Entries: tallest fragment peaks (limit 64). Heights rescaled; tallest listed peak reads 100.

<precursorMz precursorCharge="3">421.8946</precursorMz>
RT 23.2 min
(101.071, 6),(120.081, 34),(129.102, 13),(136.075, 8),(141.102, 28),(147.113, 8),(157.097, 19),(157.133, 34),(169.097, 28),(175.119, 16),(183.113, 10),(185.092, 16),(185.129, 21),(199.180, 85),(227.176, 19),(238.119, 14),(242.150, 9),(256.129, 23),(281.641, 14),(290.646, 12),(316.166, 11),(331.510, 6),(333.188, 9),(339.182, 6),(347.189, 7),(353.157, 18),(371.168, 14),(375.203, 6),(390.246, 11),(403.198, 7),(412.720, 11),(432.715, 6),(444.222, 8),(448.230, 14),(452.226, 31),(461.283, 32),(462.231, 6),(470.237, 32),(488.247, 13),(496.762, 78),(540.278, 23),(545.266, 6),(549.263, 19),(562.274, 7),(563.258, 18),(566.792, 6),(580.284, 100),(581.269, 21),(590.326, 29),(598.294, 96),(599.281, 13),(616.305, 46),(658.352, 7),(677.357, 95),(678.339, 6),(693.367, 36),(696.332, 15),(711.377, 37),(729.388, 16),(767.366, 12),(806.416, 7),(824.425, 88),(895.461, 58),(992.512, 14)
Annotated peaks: {"y1": 147.11, "y3": 390.25, "y4": 461.28, "y5": 590.33, "y6": 677.36, "y6 2+": 339.18, "y7": 824.43, "y7 2+": 412.72, "y8": 895.46, "y9": 992.51, "y9 2+": 496.76, "y9 3+": 331.51, "y10 2+": 540.28, "b2": 185.13, "y1-H2O": 129.10, "y7-H2O": 806.42, "y9-NH3 2+": 488.25, "y11-H2O 2+": 566.79, "a2": 157.13, "int. ASP-H2O": 238.12, "int. ASP": 256.13, "int. PAF": 316.17, "int. SPAF": 403.20, "int. EASR": 444.22, "imm(F)": 120.08}
Leading candidate: IASPAFSEASRK
Posterior probability: 0.99
Other possibilities: n/a
Elemental formula: C55H90N16O18 | Precursor mass error: +0.1 ppm | Residues whose order the peaks leave open: I1-A2, S10-R11

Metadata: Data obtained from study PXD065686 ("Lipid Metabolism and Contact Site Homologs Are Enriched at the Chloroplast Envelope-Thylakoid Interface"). Organism: Lathyrus oleraceus. Sample conditions: material: chloroplast membrane fraction; extract: sucrose gradient membrane fraction, in-gel tryptic digest. The digest was prepared with trypsin. Instrument = Orbitrap Eclipse.